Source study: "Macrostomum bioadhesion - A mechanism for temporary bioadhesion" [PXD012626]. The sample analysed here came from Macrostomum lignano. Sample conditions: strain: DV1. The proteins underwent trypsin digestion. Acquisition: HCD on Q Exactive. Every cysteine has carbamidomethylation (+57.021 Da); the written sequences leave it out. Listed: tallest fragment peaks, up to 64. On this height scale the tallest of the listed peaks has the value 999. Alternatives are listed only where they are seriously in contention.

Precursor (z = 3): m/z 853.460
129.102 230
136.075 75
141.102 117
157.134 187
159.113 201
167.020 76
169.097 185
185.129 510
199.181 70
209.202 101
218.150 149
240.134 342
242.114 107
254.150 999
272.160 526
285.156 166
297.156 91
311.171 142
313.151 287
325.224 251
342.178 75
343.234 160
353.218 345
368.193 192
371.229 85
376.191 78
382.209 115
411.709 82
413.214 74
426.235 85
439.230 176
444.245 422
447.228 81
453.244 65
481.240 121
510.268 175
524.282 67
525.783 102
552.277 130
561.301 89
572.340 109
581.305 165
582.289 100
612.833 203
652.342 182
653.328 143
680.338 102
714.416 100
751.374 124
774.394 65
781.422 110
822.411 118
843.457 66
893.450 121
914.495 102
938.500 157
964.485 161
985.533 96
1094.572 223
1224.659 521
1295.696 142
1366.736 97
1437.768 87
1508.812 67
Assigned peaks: y(1)-H2O 129.102, int AP-CO 141.102, a(2) 157.134, int AP 169.097, b(2) 185.129, y(2) 218.150, int APA 240.134, int PSG 242.114, b(3)-H2O 254.150, b(3) 272.160, int AAAA 285.156, int GAPA 297.156, int APAA 311.171, int PSGA 313.151, a(4) 343.234, b(4)-H2O 353.218, int PAAGA 368.193, b(4) 371.229, int PAAAA 382.209, y(4)-H2O 426.235, int PAAGAA 439.230, y(4) 444.245, int PSGAPA 481.240, y(5) 572.340, y(13)^2+ 612.833, y(7) 714.416, y(18)-H2O^2+ 781.422, y(8) 843.457, y(9) 914.495, y(22)^2+ 938.500, y(10) 985.533, y(26)^2+ 1094.572, y(13) 1224.659, y(14) 1295.696, y(15) 1366.736, y(16) 1437.768, y(17) 1508.812
Peptide: LASVPSGAPAAGAAAAAPAAAAEAAKPEAK
Match confidence: 0.99
PTMs: none
Theoretical neutral mass: 2557.3500 Da
Intensity explained: 72%
Bonds covered: 16 of 29
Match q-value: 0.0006
Protein: Large ribosomal subunit protein P2 (A0A1I8ILV6)
Position in protein: 63-92
Organism: Macrostomum lignano
Stretches of unproven order: L1-A2, P5-A8, P9-A13, P18-A20, P27-E28, A29-K30